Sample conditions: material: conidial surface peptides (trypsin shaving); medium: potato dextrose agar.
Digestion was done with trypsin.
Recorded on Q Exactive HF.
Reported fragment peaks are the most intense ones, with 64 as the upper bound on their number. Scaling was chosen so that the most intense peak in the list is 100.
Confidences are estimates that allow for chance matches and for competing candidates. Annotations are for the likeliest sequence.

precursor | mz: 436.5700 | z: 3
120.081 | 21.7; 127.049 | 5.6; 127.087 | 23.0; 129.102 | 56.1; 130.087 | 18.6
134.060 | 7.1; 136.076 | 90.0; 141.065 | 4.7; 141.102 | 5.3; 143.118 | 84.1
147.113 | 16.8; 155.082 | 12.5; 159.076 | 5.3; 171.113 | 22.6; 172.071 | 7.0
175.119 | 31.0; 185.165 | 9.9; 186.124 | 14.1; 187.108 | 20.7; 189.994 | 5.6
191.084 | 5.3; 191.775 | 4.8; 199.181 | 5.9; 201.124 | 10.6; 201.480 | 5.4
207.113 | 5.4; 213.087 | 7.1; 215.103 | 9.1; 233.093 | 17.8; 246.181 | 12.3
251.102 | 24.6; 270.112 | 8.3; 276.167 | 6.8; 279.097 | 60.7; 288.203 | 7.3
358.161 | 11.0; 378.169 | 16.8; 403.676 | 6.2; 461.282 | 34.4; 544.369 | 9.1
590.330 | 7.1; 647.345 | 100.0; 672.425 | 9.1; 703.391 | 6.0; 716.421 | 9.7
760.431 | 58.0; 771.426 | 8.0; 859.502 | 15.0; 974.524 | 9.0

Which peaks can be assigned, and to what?
136.076 = imm. Y, 143.118 = a2, 171.113 = b2, 175.119 = y1, 186.124 = int. GK, 187.108 = int. DV-CO, 215.103 = int. DV, 251.102 = int. YD-CO, 276.167 = y2, 279.097 = int. YD, 378.169 = int. VYD, 461.282 = y4, 590.330 = y5, 647.345 = y6, 760.431 = y7, 859.502 = y8, 974.524 = y9

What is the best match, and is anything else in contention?
AVYDVIGEGKTR - 99%

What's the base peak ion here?
For m/z 647.345, the assignment is y6: the last 6 residues (GEGKTR), charge 1+.

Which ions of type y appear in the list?
y1, y2, y4, y5, y6, y7, y8 and y9.

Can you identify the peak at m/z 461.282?
The peak at m/z 461.282 is y4: the last 4 residues (GKTR), charge 1+.

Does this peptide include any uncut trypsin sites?
The enzyme failed to cut after K10, giving a count of 1.